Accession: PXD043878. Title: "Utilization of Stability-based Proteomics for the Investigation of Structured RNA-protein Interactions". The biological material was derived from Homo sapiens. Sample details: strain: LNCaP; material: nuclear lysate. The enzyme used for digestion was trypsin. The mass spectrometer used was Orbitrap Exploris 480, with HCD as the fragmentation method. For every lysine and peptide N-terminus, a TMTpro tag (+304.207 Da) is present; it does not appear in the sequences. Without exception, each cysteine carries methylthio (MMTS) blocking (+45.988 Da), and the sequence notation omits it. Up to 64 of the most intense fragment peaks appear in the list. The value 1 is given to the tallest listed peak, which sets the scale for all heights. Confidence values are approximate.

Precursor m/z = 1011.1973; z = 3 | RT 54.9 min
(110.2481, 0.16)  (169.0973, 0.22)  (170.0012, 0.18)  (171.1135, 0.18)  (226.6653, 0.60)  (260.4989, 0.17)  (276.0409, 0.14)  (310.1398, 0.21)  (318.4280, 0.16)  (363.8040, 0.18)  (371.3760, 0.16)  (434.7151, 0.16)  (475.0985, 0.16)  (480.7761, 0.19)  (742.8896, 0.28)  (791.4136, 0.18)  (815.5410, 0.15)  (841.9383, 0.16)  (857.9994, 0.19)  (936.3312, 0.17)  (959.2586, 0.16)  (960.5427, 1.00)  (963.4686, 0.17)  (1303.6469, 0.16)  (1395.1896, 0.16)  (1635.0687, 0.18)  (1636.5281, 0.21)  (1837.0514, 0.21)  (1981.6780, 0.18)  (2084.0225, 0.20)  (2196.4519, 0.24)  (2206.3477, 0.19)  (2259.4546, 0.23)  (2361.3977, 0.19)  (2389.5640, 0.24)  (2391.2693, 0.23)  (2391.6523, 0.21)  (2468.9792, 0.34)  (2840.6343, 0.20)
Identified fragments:
- b6+, 960.5427
- b11++, 742.8896
- int(DPP), 310.1398
- b6++, 480.7761
- b12++, 791.4136
- y2-H2O+, 171.1135
- b13++, 841.9383
Likeliest peptide: RSPLSDPPSQDPTPAATPETPPVISAV, probability 60%
Precursor neutral mass: 3030.570 Da